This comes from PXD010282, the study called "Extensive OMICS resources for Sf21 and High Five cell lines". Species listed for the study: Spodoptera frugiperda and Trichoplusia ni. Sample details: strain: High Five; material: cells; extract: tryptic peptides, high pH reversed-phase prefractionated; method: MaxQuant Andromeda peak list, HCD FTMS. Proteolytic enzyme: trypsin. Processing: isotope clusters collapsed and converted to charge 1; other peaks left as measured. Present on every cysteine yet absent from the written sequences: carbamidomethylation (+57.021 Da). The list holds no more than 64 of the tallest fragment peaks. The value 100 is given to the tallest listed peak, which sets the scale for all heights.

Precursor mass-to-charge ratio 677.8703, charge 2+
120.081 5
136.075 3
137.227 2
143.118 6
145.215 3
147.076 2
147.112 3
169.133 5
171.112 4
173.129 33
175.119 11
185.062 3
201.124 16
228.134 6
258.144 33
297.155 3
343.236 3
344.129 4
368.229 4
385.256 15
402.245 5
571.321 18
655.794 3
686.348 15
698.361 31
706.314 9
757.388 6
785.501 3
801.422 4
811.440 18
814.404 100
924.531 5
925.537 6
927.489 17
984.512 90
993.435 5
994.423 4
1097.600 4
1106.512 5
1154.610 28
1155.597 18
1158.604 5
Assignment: SIGLGLGAN(deam)GEPLR
Reliability: 0.99
Mods: deamidation on N9
Calculated monoisotopic mass: 1353.7252 Da
Error: +0.6 ppm
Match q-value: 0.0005
Protein match: Myelin expression factor 2 isoform X1 (LOC113503358, A0A7E5WK18)
Residues: 309-322
Protein's organism: Trichoplusia ni
Measured neutral mass: 1353.726 Da
Matched peaks: 143.118 is internal-IG-CO | 171.112 is internal-IG | 173.129 is a2 | 175.119 is y1 | 201.124 is b2 | 228.134 is internal-GLG | 258.144 is b3 | 368.229 is y3-NH3 | 385.256 is y3 | 571.321 is y5 | 686.348 is y6 | 757.388 is y7 | 814.404 is y8 | 927.489 is y9 | 984.512 is y10 | 1097.600 is y11 | 1154.610 is y12